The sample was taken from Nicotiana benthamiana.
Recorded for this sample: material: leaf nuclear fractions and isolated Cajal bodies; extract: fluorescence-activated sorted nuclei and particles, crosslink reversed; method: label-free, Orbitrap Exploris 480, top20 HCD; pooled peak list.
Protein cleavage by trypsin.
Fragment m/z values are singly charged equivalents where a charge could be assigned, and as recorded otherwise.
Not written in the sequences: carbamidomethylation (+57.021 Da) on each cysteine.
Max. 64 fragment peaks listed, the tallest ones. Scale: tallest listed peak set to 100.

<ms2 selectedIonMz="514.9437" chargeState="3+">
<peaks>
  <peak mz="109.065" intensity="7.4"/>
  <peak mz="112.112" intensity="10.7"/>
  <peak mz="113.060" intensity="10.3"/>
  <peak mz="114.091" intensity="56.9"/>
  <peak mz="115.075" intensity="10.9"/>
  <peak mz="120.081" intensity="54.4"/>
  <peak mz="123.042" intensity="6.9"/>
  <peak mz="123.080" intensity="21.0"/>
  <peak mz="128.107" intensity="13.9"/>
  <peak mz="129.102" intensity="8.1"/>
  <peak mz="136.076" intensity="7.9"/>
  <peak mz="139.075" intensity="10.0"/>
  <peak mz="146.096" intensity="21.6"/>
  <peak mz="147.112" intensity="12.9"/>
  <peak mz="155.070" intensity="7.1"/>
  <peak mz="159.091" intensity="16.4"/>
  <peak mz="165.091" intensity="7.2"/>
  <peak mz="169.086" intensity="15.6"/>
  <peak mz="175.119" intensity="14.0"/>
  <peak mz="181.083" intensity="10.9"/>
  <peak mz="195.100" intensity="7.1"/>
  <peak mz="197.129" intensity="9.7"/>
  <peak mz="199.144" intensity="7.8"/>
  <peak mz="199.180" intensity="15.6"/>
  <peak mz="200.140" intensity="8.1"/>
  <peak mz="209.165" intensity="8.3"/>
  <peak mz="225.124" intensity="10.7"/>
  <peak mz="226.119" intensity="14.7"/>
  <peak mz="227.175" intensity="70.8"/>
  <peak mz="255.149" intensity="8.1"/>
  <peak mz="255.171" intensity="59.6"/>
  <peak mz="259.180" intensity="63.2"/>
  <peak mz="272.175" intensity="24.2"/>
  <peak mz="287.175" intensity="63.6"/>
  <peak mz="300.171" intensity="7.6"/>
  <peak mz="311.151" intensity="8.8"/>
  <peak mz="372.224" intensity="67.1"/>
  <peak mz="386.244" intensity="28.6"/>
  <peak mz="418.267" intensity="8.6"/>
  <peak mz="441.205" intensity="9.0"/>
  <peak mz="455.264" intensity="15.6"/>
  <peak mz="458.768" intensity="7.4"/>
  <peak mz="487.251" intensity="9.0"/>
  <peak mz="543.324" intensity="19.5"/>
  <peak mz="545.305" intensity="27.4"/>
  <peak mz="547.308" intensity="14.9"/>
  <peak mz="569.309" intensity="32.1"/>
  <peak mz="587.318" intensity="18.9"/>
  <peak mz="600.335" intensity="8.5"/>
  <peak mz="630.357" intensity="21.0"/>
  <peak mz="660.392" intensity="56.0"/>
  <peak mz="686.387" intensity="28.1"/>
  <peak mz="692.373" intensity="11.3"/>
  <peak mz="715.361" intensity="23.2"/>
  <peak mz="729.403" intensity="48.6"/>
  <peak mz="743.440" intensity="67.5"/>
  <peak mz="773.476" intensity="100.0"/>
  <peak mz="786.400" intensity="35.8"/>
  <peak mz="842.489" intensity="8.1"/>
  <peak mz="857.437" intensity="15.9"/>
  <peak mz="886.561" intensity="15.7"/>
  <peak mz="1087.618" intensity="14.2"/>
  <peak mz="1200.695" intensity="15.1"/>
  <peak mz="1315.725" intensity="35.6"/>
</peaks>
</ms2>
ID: [+26.0157]-IFVSNVAADLDPQK (good, 85%)
Mods: an acetaldehyde adduct on the N-terminus | Error: +0.2 ppm | Matched intensity: 34% | Cleavages seen: 10 of 13 | Protein match: UBP1-associated protein 2B-like (LOC104223859, A0A1U7W8Y9) | Observed mass: 1541.809 Da | Residues whose order the peaks leave open: I1-F2, S4-N5, P12-Q13
Interpreted peaks: 147.112: y1, 372.224: y3, 487.251: y4, 600.335: y5, 715.361: y6, 786.400: y7, 857.437: y8, 287.175: b2, 386.244: b3, 587.318: b5, 686.387: b6, 129.102: y1-H2O, 455.264: b4-H2O, 569.309: b5-H2O, 112.112: a1, 259.180: a2, 120.081: Imm-F